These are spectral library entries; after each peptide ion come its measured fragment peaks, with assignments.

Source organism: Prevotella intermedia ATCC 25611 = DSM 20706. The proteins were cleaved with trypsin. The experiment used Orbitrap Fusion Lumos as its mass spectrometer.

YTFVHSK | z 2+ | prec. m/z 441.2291
84.0806 2 imm K-NH3
110.0712 13 imm H
119.0491 2
120.0808 6 imm F
129.1022 2 y1-H2O
130.0863 1 y1-NH3
136.0758 100 imm Y
147.1129 2 y1
175.0868 2
192.1022 29
202.0866 3
209.1400 1 internal VH-CO
216.1346 1 y2-H2O
219.1132 1
219.1495 1
221.1288 3 internal TF-CO
225.0986 8 internal HS
230.0816 1
234.1453 8 y2
237.1238 26 a2
237.1351 3 internal VH
243.1093 2
247.1082 4 b2-H2O
249.1239 2 internal TF
265.1188 6 b2
309.1746 1 y5++
324.1673 1 internal VHS
335.1835 2
352.1624 1
353.1941 8 y3-H2O
359.6985 2 y6++
366.1932 1
371.2047 23 y3
384.2040 10 internal FVH
394.1771 2 b3-H2O
452.2629 1 y4-H2O
457.2570 2
470.2735 8 y4
471.2361 2 internal FVHS
485.2520 3 internal TFVH
572.2843 2
599.3317 2 y5-H2O
617.3421 16 y5
700.3792 2 y6-H2O
718.3900 12 y6
728.3743 1
Probability: 99%

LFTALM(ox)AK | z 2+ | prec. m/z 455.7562
77.4012 4
84.0804 6 imm K-NH3
86.0959 83 imm L/I
95.4709 4
110.0707 11
116.8868 3
120.0803 100 imm F
122.2672 4
129.1018 15 y1-H2O
130.0855 5 y1-NH3
147.1119 9 y1
173.0907 6 internal TA
207.6995 4
218.1497 7 y2
224.5410 4
233.1644 86 a2
261.1594 17 b2
272.5024 4
282.1811 5
286.1758 9 internal TAL
298.4778 4
301.1870 17 y3-CH4SO
312.9743 4
365.1845 20 y3
390.2103 10 y7-H2O++
414.2711 14 y4-CH4SO
425.9974 4
433.2126 6 internal TALM(ox)
478.2691 20 y4
485.3082 6 y5-CH4SO
549.3079 13 y5
586.3553 51 y6-CH4SO
650.3535 51 y6
660.3377 13
715.4118 5
733.4252 13 y7-CH4SO
797.4230 12 y7
890.3010 5
Probability: 99%

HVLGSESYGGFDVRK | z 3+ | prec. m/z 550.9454
102.0545 4 imm E
110.0709 23 imm H
120.0804 12 imm F
129.1018 17 y1-H2O
136.0753 89 imm Y
143.1176 8 internal LG-CO
147.1124 7 y1
171.1125 17 internal LG
174.0870 4
175.1186 8
202.0820 4
209.1393 29 a2
215.1385 4
223.1073 7
237.1343 34 b2
274.1871 5
288.2026 8
303.2137 6 y2
332.2077 8 b3-H2O
332.6922 7 y5++
346.6714 7 b7-H2O++
350.2186 4 b3
361.2031 11 y6++
389.7135 20 y7++
391.2340 4
402.2818 36 y3
407.2391 5 b4
471.2449 11 y8++
475.2255 12
476.2603 6 b5-H2O
494.2708 11 b5
514.7610 4 y9++
517.3082 21 y4
542.7744 4
543.8132 5
576.3297 7
588.3093 7
605.3033 10 b6-H2O
623.3133 26 b6
650.3245 13
651.3112 10 y12++
664.3771 10 y5
674.3238 4
682.3505 4 a7
692.3351 38 b7-H2O
702.3523 16
707.8503 19 y13++
710.3457 44 b7
713.4178 20
721.3978 32 y6
757.3834 6 y14++
778.4193 100 y7
812.4869 11
813.3934 5
817.3781 37
873.4066 4 b8
900.4283 7
930.4592 26
941.4810 20 y8
975.5477 9
987.4545 7 b10
1001.4974 9
1028.5143 10 y9
1301.6084 4 y12
Probability: 99%

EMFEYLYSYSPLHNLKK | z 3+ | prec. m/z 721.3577
120.0803 100 imm F
129.1017 18 y1-H2O
130.0858 10 y1-NH3
136.0752 56 imm Y
147.1123 18 y1
167.0810 30 internal SP-H2O
173.1279 9
185.0916 49 internal SP
187.1437 8
223.1072 16 internal YS-CO
233.0950 63 a2
243.0796 8 b2-H2O
249.1228 20 internal FE-CO
249.1594 36 internal YL-CO
251.1024 14 internal YS
261.0899 28 b2
265.1180 9 internal EY-CO
275.2078 11 y2
277.1179 88 internal FE
277.1544 29 internal YL
293.1129 16 internal EY
310.1762 7
362.1529 9
388.1862 7 internal EYL-H2O
390.1482 31 b3-H2O
406.1967 10 internal EYL
425.2689 13 y7++
440.1813 30 internal FEY
468.7847 11 y8++
502.3344 17 y4
519.1901 28 b4-H2O
550.3157 10 y9++
558.7937 8
575.3302 8 internal PLHNL
584.3506 8
593.8320 23 y10++
639.3934 16 y5
666.3582 8 y11-H2O++
675.3639 55 y11++
682.2549 7 b5-H2O
687.3797 9
711.8510 9
712.3478 11
731.9063 30 y12++
732.4067 32 y12++ isotope
813.4374 36 y13++
839.4543 7
849.5303 74 y7
868.9532 9 y14-H2O++
869.4535 11 y14-NH3++
873.4596 7
877.9582 13 y14++
910.5106 10
912.4559 8
936.5610 51 y8
951.4924 19 y15++
973.9743 7
1040.5525 7
1057.5793 13
1075.5175 10
1099.6252 28 y9
1186.6562 70 y10
1349.7205 46 y11
1462.8104 7 y12
Probability: 99%